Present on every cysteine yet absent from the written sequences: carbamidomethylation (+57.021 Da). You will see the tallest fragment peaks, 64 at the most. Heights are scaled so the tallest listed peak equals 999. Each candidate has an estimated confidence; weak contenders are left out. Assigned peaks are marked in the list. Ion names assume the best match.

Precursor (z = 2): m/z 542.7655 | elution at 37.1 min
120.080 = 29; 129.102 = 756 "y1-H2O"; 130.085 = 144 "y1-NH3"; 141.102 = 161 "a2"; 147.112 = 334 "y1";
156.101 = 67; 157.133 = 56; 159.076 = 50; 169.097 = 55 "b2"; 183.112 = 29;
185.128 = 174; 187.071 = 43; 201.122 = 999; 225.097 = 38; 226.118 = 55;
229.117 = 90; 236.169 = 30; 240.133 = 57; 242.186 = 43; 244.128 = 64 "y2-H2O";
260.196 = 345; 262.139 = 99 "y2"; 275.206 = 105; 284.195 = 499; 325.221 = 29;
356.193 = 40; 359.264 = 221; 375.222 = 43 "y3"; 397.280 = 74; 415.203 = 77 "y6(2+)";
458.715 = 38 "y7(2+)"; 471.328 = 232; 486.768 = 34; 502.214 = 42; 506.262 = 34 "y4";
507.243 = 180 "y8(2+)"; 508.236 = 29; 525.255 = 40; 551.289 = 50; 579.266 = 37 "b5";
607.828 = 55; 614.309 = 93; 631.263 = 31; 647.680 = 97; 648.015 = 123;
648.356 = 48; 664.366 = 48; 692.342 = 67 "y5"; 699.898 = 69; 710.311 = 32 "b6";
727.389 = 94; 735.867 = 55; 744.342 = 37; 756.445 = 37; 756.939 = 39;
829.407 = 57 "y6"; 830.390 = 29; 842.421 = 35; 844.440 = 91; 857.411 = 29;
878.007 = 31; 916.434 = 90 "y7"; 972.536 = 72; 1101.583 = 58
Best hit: APSHWMLDK, probability 0.99
Modifications: none
Precursor error: -0.6 ppm
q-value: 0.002
From protein: Small ribosomal subunit protein eS4 (rps-4, Q9N3X2)
Taxon: Caenorhabditis elegans
Neutral mass: 1083.516 Da
Cleavage: one end was not made by the enzyme
Residues the ladder does not order: none

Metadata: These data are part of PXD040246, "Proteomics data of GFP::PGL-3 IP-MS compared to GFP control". Origin (species): Caenorhabditis elegans. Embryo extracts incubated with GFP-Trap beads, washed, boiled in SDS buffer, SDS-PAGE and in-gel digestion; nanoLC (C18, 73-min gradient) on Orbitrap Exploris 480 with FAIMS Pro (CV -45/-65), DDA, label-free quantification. Conditions of this sample: material: embryos; treatment: heat stress (26 °C); extract: GFP-Trap immunoprecipitation. Cleaved with trypsin. The instrument in this experiment was Orbitrap Exploris 480; ions were fragmented by HCD.